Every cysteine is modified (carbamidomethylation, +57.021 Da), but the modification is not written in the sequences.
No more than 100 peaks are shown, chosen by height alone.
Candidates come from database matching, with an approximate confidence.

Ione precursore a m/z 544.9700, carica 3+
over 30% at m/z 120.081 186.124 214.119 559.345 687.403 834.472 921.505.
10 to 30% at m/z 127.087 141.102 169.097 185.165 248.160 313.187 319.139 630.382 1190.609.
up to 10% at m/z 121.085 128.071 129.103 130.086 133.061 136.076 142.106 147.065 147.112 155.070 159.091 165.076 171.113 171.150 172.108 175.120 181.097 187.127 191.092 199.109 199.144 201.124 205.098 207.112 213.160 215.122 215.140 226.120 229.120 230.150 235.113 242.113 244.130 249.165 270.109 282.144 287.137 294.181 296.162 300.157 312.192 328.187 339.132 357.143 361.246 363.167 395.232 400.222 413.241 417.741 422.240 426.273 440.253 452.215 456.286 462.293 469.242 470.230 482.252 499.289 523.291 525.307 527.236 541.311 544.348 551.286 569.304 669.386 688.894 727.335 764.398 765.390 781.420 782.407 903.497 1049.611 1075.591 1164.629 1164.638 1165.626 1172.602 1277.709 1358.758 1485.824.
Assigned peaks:
mz,ion
120.081,imm(F)
121.085,imm(F) M+1
129.103,y1-H2O
130.086,y1-NH3
141.102,internal AP-CO
142.106,internal AP-CO M+1
147.112,y1
169.097,internal AP
171.113,internal PT-CO
171.150,internal VV-CO
181.097,internal PT-H2O
185.165,internal VL-CO
186.124,a2
187.127,a2 M+1
199.109,internal PT
199.144,internal VV
201.124,internal LD-CO
205.098,internal FG
213.160,internal VL
214.119,b2
215.122,b2 M+1
215.140,internal TI
226.120,internal GAP
229.120,internal LD
230.150,y2-H2O
248.160,y2
249.165,y2 M+1
287.137,internal DK(carb)
294.181,internal PTI-H2O
296.162,b3-NH3
312.192,internal PTI
313.187,b3
328.187,internal VLD
361.246,y3
363.167,internal SFGA
400.222,b7²⁺
413.241,internal PTIT
417.741,y8²⁺
426.273,b4
462.293,y4
499.289,internal VLDK(carb)
523.291,b5-H2O
559.345,y5
630.382,y6
669.386,y7-H2O
687.403,y7
781.420,b7-H2O
782.407,b7-NH3
834.472,y8
903.497,y9-H2O
921.505,y9
1075.591,y10-NH3
1190.609,y11-NH3
Rank 1: NVVLDK(carb)SFGAPTITK (fairly confident)
Formula: C73H121N19O23
Intensity explained: 80%
From protein: Chaperonin GroEL (groEL, P30718)

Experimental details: Biological source: Pseudomonas aeruginosa BWHPSA046. Sample details: strain: PAO1; material: total cell lysate; extract: streptavidin enrichment of desthiobiotin-clicked proteins. The digest was prepared with trypsin. Instrument = Q Exactive Plus. The software merged each recognised isotope cluster into one peak at charge 1.